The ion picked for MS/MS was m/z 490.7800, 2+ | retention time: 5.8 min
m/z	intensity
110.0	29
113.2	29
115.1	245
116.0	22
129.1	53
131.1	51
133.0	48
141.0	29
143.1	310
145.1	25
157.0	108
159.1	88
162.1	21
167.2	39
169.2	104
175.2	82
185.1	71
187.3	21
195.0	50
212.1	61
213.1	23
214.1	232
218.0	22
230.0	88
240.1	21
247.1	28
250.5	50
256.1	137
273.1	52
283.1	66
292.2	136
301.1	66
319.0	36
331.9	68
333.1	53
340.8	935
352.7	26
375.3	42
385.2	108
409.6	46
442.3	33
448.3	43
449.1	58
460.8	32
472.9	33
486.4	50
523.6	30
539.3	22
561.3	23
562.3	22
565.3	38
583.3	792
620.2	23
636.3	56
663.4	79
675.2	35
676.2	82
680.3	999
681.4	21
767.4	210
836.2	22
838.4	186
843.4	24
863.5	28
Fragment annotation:
175.2 → y(1) +R
385.2 → y(3) +PI
486.4 → y(4) +T
583.3 → y(5) +P
292.2 → y(5)++
680.3 → y(6) +P
340.8 → y(6)++
767.4 → y(7) +S
838.4 → y(8) +A
143.1 → b(2) +AA
214.1 → b(3) +A
301.1 → b(4) +S
157.0 → y(1)-H2O
565.3 → y(5)-H2O
663.4 → y(6)-NH3
283.1 → b(4)-H2O
115.1 → a(2)
273.1 → a(4)
681.4 → y(6) 13C
Peptide candidates:
1) AAASPPTPIR	99%
Monoisotopic mass: 979.5451 Da; Error: +0.4 ppm; Share of listed intensity explained: 71%; Bond coverage: 7 of 9; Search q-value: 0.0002; Neutral mass: 979.545 Da; Order not shown by the fragments: P8-I9

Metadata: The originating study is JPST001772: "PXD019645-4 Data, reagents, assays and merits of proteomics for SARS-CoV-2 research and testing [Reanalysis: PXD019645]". The proteins underwent trypsin digestion. The measurements were made on Orbitrap Fusion Lumos. Fragment m/z values are accurate only to about 0.5.